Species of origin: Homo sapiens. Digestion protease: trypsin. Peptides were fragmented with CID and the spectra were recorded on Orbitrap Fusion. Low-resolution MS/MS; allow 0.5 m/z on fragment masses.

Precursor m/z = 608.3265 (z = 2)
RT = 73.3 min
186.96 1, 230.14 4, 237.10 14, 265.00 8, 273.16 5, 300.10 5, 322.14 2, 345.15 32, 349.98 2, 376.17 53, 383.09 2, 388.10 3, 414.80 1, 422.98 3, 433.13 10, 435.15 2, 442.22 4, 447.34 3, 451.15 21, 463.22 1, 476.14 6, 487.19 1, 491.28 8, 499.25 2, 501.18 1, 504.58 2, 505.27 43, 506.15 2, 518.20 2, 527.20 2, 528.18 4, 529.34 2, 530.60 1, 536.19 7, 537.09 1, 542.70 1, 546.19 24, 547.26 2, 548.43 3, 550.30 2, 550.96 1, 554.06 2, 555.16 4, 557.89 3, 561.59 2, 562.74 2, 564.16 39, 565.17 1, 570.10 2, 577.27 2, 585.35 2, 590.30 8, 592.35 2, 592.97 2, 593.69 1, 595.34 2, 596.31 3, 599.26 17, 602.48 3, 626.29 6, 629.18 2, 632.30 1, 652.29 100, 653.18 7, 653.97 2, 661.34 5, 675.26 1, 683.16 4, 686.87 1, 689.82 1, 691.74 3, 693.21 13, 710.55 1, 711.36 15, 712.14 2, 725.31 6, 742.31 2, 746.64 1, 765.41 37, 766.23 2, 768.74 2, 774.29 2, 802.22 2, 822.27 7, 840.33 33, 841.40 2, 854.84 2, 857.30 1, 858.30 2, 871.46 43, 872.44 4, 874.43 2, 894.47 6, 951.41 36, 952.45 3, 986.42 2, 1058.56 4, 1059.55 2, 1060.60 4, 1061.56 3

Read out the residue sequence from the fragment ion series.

With a charge of 2+, the precursor at m/z 608.3265 amounts to 1214.638 Da as a neutral molecule.

From a start of water plus a proton (19.018), the y ions read from the C-terminal end:
y1 376.17: +357.15 = K(+229.16)
y2 505.27: +129.10 = E
y3 652.29: +147.02 = F
y4 765.41: +113.12 = L/I
y5 894.47: +129.06 = E
y6 951.41: +56.94 = G
From the end of the y ladder to the whole peptide (MH+): 264.24 = tentatively T + Y, order unknown

Here is the b series, read from the N-terminus and starting from a proton (1.007):
b2 265.00: +263.99 = tentatively T + Y, order unknown
b3 322.14: +57.14 = G
b4 451.15: +129.01 = E
b5 564.16: +113.01 = L/I
b6 711.36: +147.20 = F
b7 840.33: +128.97 = E
The whole peptide (MH+ - H2O) lies 357.31 above the last b ion, matching K(+229.16)

What the steps support is [gap 263.99]GELFEK[+229.1629]; they leave the rest open. Each L may be isoleucine.

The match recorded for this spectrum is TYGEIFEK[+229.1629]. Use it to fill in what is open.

- TY: calculated 264.111, observed 263.99
Calculated mass 1214.639 Da; observed 1214.638 Da.

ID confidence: very strong
Peak labels: 237.10 = a2 | 265.00 = b2 | 322.14 = b3 | 376.17 = y1 | 433.13 = b4-18 | 451.15 = b4 | 505.27 = y2 | 506.15 = y2 isotope | 536.19 = a5 | 546.19 = b5-18 | 547.26 = b5-18 isotope | 557.89 = y7^2+ | 564.16 = b5 | 565.17 = b5 isotope | 599.26 = precursor-18^2+ | 652.29 = y3 | 653.18 = y3 isotope | 693.21 = b6-18 | 711.36 = b6 | 765.41 = y4 | 766.23 = y4 isotope | 822.27 = b7-18 | 840.33 = b7 | 841.40 = b7 isotope | 894.47 = y5 | 951.41 = y6 | 952.45 = y6 isotope